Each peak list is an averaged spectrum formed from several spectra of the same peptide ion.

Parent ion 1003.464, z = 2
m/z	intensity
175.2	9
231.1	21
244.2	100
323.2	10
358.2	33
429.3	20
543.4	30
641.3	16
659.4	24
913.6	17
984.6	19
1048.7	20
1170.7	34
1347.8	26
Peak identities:
| m/z | ion |
|---|---|
| 244.2 | y2 |
| 543.4 | y5 |
| 1048.7 | y10 |
| 1347.8 | y13 |
| 231.1 | b2 |
| 659.4 | b6 |
| 641.3 | b6-H2O |
Best match: TENQDAIDAAM[Oxidation]VGMLADPK
Est. probability: 0.50
Alternative assignments: TENQDAIDAAMVGM[Oxidation]LADPK (prob. 0.40)
The peaks do not settle the modification site.

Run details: Sample from Zea mays. Fragmentation by HCD. Expect fragment mass errors of up to 0.5 m/z.